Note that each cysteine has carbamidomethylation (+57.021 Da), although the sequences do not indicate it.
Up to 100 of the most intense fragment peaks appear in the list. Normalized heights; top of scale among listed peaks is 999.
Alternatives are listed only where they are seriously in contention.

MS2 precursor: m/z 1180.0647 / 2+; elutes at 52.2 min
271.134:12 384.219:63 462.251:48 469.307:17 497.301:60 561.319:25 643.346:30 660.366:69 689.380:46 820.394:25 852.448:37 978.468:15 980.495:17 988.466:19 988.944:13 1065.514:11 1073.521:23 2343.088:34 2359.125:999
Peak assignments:
| m/z | ion |
|---|---|
| 462.251 | y4 |
| 561.319 | y5 |
| 689.380 | y6 |
| 852.448 | y7 |
| 980.495 | y8 |
| 988.466 | y17++ |
| 1073.521 | y19++ |
| 271.134 | b3 |
| 384.219 | b4 |
| 497.301 | b5 |
| 660.366 | b6 |
| 820.394 | b7 |
| 978.468 | b9 |
| 643.346 | b6-NH3 |
| 469.307 | a5 |
Top candidate: NVGLLYCSAEANSQYQVDTVK 70%; or NVGLIYCSAEANSQYQVDTVK 30%
Measured neutral mass: 2358.115 Da

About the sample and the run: The protease here was trypsin.